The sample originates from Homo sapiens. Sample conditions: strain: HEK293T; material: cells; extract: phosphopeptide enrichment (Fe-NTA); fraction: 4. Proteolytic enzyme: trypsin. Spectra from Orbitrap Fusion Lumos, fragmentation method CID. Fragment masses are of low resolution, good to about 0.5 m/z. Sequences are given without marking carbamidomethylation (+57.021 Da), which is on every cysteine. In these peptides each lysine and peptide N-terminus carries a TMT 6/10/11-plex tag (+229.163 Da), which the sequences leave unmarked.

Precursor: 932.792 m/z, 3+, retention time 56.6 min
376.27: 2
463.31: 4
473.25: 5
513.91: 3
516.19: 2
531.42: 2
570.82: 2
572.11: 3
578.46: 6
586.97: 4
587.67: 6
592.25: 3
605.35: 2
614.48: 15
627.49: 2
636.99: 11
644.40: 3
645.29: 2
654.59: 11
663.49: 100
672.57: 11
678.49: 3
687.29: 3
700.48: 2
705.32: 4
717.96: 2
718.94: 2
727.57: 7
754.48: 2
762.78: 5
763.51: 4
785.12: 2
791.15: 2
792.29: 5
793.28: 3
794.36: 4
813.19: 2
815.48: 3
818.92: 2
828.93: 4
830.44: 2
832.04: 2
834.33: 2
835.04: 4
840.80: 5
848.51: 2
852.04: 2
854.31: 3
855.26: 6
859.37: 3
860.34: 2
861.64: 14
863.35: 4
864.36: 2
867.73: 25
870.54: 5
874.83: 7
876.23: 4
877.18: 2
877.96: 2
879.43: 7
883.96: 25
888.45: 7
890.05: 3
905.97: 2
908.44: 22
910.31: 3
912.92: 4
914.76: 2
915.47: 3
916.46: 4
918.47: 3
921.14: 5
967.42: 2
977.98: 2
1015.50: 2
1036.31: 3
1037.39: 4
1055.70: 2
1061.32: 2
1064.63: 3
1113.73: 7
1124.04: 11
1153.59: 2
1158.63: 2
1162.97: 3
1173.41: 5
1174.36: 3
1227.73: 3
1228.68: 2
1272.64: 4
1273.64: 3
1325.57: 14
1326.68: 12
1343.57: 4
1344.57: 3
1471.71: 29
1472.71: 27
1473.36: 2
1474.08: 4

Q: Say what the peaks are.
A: 376.27: y1; 463.31: y2; 592.25: y3; 614.48: y10-H3PO4^2+; 636.99: b10^2+; 663.49: b11-H2O^2+ or y10^2+; 672.57: b11^2+; 678.49: y11-H3PO4^2+; 705.32: y4; 762.78: y12^2+; 792.29: y5; 793.28: y5 iso1; 863.35: y6; 864.36: y6 iso1; 867.73: b15-H3PO4^2+ or y14-H2O^2+; 915.47: b7; 918.47: b16-H3PO4^2+; 1173.41: b9; 1174.36: b9 iso1; 1227.73: y10-H3PO4; 1272.64: b10; 1273.64: b10 iso1; 1325.57: y10; 1326.68: y10 iso1; 1343.57: b11; 1344.57: b11 iso1; 1471.71: b12; 1472.71: b12 iso1

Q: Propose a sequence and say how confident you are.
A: QVENGGTEEVAQPS[Phospho]PTASLESK, 0.95

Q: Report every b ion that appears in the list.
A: b7, b9, b10, b11 and b12.

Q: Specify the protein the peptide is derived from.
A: MICAL-like protein 1 (MICALL1, Q8N3F8), residues 401 to 422.

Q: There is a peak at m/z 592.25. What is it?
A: m/z 592.25 represents y3, namely the last 3 residues (ESK), charge 1+.

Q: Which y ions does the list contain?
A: y1, y2, y3, y4, y5, y6, y10 and y12.